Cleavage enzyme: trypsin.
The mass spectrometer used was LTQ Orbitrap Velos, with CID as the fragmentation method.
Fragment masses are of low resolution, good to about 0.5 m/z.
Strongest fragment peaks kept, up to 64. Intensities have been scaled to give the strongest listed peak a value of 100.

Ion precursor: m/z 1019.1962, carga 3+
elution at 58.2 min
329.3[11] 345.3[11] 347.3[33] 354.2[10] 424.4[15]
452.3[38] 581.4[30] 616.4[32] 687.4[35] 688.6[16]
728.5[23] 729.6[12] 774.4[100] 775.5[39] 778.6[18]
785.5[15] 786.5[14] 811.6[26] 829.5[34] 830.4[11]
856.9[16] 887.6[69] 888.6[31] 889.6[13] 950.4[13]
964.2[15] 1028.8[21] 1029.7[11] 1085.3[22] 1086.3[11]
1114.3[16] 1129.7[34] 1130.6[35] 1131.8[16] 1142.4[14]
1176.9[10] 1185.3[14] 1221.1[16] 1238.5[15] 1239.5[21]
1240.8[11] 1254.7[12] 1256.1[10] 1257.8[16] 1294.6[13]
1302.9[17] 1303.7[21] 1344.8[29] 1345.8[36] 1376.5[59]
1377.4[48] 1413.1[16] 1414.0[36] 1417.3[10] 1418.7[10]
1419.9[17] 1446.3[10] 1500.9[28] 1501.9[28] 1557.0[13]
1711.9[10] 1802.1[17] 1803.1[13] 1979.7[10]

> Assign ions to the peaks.
y3 +DGR 347.3
y6 +GLV 616.4
y7 +A 687.4
y8 +S 774.4
y9 +I 887.6
y11 +EL 1129.7
y12 +Q 1257.8
y13 +S 1344.8
y15 +GV 1500.9
y18 +TAE 1802.1
y22²⁺ 1114.3
y24²⁺ +FT 1238.5
y25²⁺ +E 1302.9
b1 +(itraq8)-F 452.3
b2 +E 581.4
b3 +F 728.5
b4 +T 829.5
b8 1254.7
b11²⁺ +TAE 778.6
b13 +GV 1711.9
b13²⁺ 856.9
b15²⁺ +SQ 964.2
b17²⁺ +EL 1085.3
b19²⁺ +IS 1185.3
b20²⁺ +A 1221.1
b24²⁺ 1413.1
y3-H2O 329.3
a1 424.4
b16²⁺ or y20-NH3²⁺ 1028.8
y7+i 688.6
b3+i 729.6
y8+i 775.5
b4+i 830.4
y9+i 888.6
y15+i 1501.9
y18+i 1803.1

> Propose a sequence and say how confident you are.
(itraq8)-FEFTPGRDTAEGVSQELISAGLVDGR
Probability: 99%

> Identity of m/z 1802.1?
The annotation at m/z 1802.1 is y18, which stands for the last 18 residues (TAEGVSQELISAGLVDGR), charge 1+.

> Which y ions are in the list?
y3, y6, y7, y8, y9, y11, y12, y13, y15, y18, y22, y24 and y25.

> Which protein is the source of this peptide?
Serine/threonine-protein kinase OSR1 (Oxsr1, A0A8I5ZNK2, Rattus norvegicus), residues 453 to 478.

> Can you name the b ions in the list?
b1, b2, b3, b4, b8, b11, b13, b15, b17, b19, b20 and b24.